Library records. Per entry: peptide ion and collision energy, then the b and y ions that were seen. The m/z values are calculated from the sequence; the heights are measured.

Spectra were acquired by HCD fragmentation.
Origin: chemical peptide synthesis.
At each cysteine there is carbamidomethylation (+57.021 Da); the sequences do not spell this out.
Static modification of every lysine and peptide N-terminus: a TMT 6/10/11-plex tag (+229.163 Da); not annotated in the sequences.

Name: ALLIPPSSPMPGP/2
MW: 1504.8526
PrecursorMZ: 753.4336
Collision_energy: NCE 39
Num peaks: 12
116.0706 230 y1
173.0921 450 y2
270.1448 989 y3
301.2073 90 b1
401.1853 20 y4
414.2914 280 b2
498.2381 10 y5
527.3754 929 b3
640.4595 999 b4
737.5123 10 b5
866.4077 40 y9
1008.6291 20 b8

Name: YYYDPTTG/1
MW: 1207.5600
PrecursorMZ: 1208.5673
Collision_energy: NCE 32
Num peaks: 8
375.1874 30 y4
393.2336 210 b1
556.2969 230 b2
719.3602 120 b3
834.3871 999 b4
931.4399 20 b5
1032.4875 30 b6
1133.5353 60 b7

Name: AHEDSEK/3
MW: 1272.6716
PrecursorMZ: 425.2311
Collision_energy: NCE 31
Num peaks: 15
219.6367 559 b2^2
284.1581 330 b3^2
296.6788 50 y3^2
301.2073 320 b1
341.6715 999 b4^2
376.2757 889 y1
385.1875 200 b5^2
438.2662 929 b2
449.7088 40 b6^2
505.3183 360 y2
567.3088 80 b3
592.3503 639 y3
682.3358 80 b4
707.3773 390 y4
836.4199 90 y5

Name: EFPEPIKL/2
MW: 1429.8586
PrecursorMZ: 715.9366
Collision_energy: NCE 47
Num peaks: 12
359.2128 999 b1
489.3598 350 y2
506.2812 380 b2
602.4438 60 y3
603.3340 70 b3
699.4966 360 y4
732.3766 150 b4
828.5392 30 y5
829.4293 30 b5
925.5920 70 y6
942.5134 20 b6
1072.6604 20 y7

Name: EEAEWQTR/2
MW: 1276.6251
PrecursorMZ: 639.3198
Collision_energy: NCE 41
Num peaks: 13
175.1190 350 y1
276.1666 80 y2
359.2128 200 b1
404.2252 40 y3
488.2554 330 b2
559.2925 370 b3
590.3045 300 y4
688.3351 999 b4
719.3471 50 y5
790.3842 180 y6
874.4144 160 b5
919.4268 160 y7
1002.4730 60 b6

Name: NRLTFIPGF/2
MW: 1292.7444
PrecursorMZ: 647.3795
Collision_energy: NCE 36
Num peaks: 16
166.0863 60 y1
223.1077 100 y2
320.1605 999 y3
344.2131 20 b1
357.7266 120 b4^2
431.2608 579 b5^2
433.2445 30 y4
487.8029 490 b6^2
500.3142 60 b2
536.3292 150 b7^2
564.8400 110 b8^2
613.3983 10 b3
714.4460 90 b4
861.5144 619 b5
974.5984 480 b6
1128.6727 30 b8

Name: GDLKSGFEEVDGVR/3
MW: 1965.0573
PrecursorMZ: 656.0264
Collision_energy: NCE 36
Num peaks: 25
175.1190 370 y1
274.1874 30 y2
287.1917 30 b1
331.2088 999 y3
402.2186 260 b2
436.7839 80 b4^2
446.2358 40 y4
480.2999 70 b5^2
508.8107 120 b6^2
515.3027 40 b3
545.3042 90 y5
582.3448 130 b7^2
646.8661 270 b8^2
674.3468 80 y6
711.3875 440 b9^2
726.3882 30 y11^2
760.9217 80 b10^2
782.9302 240 y12^2
803.3893 30 y7
818.4351 749 b11^2
846.9459 270 b12^2
896.4801 180 b13^2
950.4578 20 y8
1007.4792 50 y9
1094.5112 90 y10

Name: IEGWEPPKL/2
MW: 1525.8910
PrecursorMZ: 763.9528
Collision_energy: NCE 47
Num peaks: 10
343.2543 899 b1
472.2969 819 b2
489.3598 300 y2
529.3184 939 b3
586.4125 999 y3
683.4653 989 y4
715.3976 390 b4
812.5079 30 y5
844.4402 280 b5
941.4930 40 b6

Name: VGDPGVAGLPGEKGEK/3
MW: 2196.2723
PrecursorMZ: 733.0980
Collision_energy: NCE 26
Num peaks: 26
329.2386 50 b1
376.2757 50 y1
386.2601 20 b2
460.3025 70 y4^2
501.2870 689 b3
562.3398 30 y3
598.3398 20 b4
601.8609 260 y7^2
655.3613 30 b5
658.4030 20 y8^2
686.9136 50 y9^2
722.4322 70 y10^2
754.4297 30 b6
800.4772 20 y12^2
818.4772 30 b13^2
825.4668 20 b7
849.0035 999 y13^2
882.4882 50 b8
906.5170 10 y14^2
911.5092 40 b15^2
935.0277 60 y15^2
995.5723 80 b9
1105.6617 10 y6
1202.7145 90 y7
1278.6891 10 b12
1542.9255 10 y11

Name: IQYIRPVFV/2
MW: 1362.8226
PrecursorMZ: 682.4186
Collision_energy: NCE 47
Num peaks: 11
118.0863 10 y1
265.1547 230 y2
343.2543 430 b1
452.2843 70 b5^2
461.2758 90 y4
471.3128 999 b2
634.3762 709 b3
730.4610 60 y6
747.4603 180 b4
893.5244 40 y7
1021.5829 60 y8